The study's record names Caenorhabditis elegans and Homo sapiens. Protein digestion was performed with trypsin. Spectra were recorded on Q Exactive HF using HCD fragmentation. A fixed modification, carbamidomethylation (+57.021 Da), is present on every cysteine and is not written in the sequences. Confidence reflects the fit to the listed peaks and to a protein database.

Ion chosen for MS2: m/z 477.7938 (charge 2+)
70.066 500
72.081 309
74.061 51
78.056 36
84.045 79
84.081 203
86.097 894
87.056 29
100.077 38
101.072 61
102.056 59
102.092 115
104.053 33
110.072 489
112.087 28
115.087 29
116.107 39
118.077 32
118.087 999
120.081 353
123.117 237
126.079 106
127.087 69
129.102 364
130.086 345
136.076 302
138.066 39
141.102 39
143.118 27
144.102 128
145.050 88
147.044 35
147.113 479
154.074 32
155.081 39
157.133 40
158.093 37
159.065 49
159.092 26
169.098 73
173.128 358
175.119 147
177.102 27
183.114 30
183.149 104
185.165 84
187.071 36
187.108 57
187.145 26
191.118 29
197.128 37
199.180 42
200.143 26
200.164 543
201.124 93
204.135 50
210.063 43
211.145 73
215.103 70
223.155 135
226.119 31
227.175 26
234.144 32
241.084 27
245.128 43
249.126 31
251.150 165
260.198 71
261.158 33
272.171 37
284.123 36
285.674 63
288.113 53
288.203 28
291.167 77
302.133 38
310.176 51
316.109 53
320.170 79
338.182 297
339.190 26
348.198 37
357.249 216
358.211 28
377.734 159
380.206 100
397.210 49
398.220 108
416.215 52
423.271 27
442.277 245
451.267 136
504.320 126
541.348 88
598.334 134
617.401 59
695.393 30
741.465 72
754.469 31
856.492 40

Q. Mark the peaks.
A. 147.113 is y1 +K | 260.198 is y2 +I | 357.249 is y3 +P | 504.320 is y4 +F | 617.401 is y5 +I | 754.469 is y6 +H | 377.734 is y6²⁺ | 201.124 is b2 +SL | 338.182 is b3 +H | 451.267 is b4 +I | 598.334 is b5 +F | 695.393 is b6 +P | 348.198 is b6²⁺ | 129.102 is y1-H2O | 130.086 is y1-NH3 | 183.114 is b2-H2O | 320.170 is b3-H2O | 339.190 is b6-H2O²⁺ | 173.128 is a2 | 423.271 is a4 | 183.149 is PI-CO internal | 211.145 is PI internal | 223.155 is LH-CO internal | 245.128 is FP internal | 251.150 is LH internal | 261.158 is IF internal | 358.211 is IFP internal | 398.220 is HIF internal | 70.066 is Imm-P | 84.081 is Imm-K-NH3 | 86.097 is Imm-L/I | 110.072 is Imm-H | 120.081 is Imm-F

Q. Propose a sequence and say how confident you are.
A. SLHIFPIK [99%]

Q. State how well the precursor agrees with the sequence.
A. We calculate m/z 477.7922, so the error is +3.4 ppm.

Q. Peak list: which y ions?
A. y1, y2, y3, y4, y5 and y6.

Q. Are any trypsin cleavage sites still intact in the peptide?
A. No missed cleavages.

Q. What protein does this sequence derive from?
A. MOSC domain-containing protein (CELE_F22B8.7, O45394, Caenorhabditis elegans), residues 47 to 54.